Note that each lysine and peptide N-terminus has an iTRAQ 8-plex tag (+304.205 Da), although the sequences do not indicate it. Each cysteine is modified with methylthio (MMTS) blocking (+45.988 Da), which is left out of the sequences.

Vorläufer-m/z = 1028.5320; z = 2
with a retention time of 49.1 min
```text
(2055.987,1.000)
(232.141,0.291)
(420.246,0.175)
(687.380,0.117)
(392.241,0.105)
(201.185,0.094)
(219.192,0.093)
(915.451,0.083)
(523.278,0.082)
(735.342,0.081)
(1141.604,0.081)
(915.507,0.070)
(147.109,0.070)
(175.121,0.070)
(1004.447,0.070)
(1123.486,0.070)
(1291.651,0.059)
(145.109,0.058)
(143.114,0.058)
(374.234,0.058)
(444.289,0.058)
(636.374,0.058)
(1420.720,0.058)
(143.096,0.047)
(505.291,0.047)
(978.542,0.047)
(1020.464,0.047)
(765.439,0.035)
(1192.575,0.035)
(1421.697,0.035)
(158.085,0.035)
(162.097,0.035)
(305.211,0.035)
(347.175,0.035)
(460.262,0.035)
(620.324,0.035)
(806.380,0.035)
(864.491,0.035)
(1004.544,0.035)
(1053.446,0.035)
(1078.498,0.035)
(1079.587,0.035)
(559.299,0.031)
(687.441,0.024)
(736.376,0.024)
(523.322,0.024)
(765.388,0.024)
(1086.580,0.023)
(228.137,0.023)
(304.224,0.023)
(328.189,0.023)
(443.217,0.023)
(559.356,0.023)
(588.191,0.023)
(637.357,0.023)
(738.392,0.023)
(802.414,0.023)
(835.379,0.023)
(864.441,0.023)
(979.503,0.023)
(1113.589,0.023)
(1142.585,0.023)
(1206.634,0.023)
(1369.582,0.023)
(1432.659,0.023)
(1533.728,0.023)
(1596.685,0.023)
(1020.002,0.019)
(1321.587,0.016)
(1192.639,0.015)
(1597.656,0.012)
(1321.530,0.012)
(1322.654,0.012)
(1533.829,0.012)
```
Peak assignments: 175.121 (y1 +R), 444.289 (y4 +GIV), 687.380 (y6 +EN), 1192.575 (y10), 1291.651 (y11 +V), 392.241 (b1 +S), 523.278 (b2 +M), 636.374 (b3 +L), 864.491 (b5 +EV), 978.542 (b6 +N), 1141.604 (b7 +Y), 1113.589 (a7), 1020.002 (precursor-NH3^2+), 305.211 (tag ion)
Sequences that fit: {"SMLEVNYPMENGIVR": "99%"}
Modified residues: only the fixed ones | Molecular formula: C82[13C]7H146N23[15N]O27S2 | Calculated monoisotopic mass: 2055.0436 Da | Mass error: +2.8 ppm | Backbone bonds with an ion: 10 of 14 | Neutral mass: 2055.049 Da
Probably co-isolated: DAEDAMDAMDGAVLDGR/2 at m/z 1028.47, with 232.141 (y2), 620.324 (b3), 802.414 (y8), 1123.486 (b8), 1321.587 (y13), 1596.685 (b13)

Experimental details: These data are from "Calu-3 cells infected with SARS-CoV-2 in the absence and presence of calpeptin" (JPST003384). The sample was obtained from Homo sapiens. The sample: strain: Calu-3; material: cells. The peptides come from proteins digested with trypsin. Source instrument: TripleTOF 5600.